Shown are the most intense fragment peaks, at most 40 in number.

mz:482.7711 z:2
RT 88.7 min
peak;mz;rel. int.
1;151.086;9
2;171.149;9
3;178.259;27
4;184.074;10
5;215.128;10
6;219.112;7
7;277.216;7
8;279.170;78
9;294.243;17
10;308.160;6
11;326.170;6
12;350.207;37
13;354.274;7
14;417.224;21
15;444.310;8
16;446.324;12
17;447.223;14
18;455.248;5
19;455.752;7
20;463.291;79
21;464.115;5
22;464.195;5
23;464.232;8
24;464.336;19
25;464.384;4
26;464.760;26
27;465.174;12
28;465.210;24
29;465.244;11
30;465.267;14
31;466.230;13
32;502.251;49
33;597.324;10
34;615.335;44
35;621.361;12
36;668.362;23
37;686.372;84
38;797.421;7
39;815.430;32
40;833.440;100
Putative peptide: ETIGTLAFL
Posterior probability: 99%
PTMs: none
Formula: C45H73N9O14
Monoisotopic mass: 963.5277 Da
Neutral mass: 963.528 Da
Residues whose order the peaks leave open: E1-I3, G4-T5
Interpreted peaks: 279.170 [y2]; 350.207 [y3]; 463.291 [y4]; 621.361 [y6]; 502.251 [b5]; 615.335 [b6]; 686.372 [b7]; 833.440 [b8]; 326.170 [b3-H2O]; 597.324 [b6-H2O]; 668.362 [b7-H2O]; 815.430 [b8-H2O]; 219.112 [internal-AF]

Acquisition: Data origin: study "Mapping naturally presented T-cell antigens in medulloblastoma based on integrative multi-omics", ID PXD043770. The origin of the sample is Homo sapiens. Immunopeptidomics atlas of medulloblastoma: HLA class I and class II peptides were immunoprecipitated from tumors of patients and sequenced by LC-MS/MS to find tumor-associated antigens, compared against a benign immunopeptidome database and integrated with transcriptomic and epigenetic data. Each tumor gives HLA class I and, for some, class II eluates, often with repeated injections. Prep note: protease digestion skipped. Instrument = Orbitrap Fusion Lumos; fragmentation = CID.